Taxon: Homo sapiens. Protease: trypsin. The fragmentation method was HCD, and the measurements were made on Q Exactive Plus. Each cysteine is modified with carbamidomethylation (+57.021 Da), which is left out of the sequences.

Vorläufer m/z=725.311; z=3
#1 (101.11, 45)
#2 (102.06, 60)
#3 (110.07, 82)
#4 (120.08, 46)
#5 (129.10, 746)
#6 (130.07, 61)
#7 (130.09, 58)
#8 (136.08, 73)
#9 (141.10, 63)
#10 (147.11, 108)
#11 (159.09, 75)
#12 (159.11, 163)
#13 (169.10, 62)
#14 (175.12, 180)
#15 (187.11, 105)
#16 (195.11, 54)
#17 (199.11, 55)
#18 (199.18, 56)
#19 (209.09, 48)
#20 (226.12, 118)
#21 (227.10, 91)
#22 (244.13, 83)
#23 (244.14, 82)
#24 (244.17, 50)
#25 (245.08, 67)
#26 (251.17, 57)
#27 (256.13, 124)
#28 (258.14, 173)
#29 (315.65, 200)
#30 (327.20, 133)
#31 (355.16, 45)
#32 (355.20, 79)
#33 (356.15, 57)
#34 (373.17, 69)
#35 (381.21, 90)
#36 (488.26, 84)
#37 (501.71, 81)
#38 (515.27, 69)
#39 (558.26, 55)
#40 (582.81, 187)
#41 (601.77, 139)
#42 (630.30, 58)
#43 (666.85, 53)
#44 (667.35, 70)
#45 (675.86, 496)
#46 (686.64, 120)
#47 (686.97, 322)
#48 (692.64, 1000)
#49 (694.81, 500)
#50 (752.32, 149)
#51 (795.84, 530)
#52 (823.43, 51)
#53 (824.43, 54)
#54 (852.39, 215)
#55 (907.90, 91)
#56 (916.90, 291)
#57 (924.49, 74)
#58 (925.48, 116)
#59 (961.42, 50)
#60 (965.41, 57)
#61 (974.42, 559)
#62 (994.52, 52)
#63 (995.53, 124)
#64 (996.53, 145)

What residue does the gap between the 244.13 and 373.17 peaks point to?
That is a gap of 129.04, so it matches glutamate (E) (residue mass 129.04).

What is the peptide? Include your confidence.
KDELSDWSLAGEDDRDS[Phospho]R - 0.90

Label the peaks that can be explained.
101.11: a1
102.06: immonium E
159.09: immonium W
175.12: y1
226.12: b2-18
227.10: b2-17
244.13: b2
244.14: y2-98
245.08: internal DE
258.14: y4-98^2
315.65: y5-98^2
355.16: b3-18
356.15: b3-17
373.17: b3
501.71: y9-98^2
515.27: y4-98
558.26: y10-98^2
601.77: y11-98^2
630.30: y5-98
692.64: parent-98^3
694.81: y12-98^2
752.32: y13-98^2
795.84: y14-98^2
852.39: y15-98^2
907.90: b16-18^2
916.90: b16^2
961.42: b8
974.42: y17-98^2

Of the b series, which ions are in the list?
b2, b3, b8 and b16.